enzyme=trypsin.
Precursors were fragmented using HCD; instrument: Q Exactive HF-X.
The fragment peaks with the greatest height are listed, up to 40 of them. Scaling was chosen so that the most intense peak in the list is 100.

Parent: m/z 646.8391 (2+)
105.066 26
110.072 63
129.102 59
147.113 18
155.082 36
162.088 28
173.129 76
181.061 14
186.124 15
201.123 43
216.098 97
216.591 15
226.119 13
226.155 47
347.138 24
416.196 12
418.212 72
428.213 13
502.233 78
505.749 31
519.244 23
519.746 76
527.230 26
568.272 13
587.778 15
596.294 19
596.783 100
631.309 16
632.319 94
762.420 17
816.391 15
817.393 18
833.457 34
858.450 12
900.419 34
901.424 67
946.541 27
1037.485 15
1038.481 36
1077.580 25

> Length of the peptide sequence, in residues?
The peptide is 11 residues long.

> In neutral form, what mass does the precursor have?
By the relation M = (m/z − 1.00728) × 2, M is 1291.664 Da.

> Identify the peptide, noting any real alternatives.
SQMLAMNIEKK (confident)

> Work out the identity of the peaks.
y1 (147.113) | y6 (762.420) | y7 (833.457) | y8 (946.541) | y9 (1077.580) | b2 (216.098) | b3 (347.138) | y1-H2O (129.102)

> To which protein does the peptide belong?
Eukaryotic translation initiation factor 3 subunit E (Eif3e, P60229), residues 415 to 425.

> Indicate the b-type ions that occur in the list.
b2 and b3.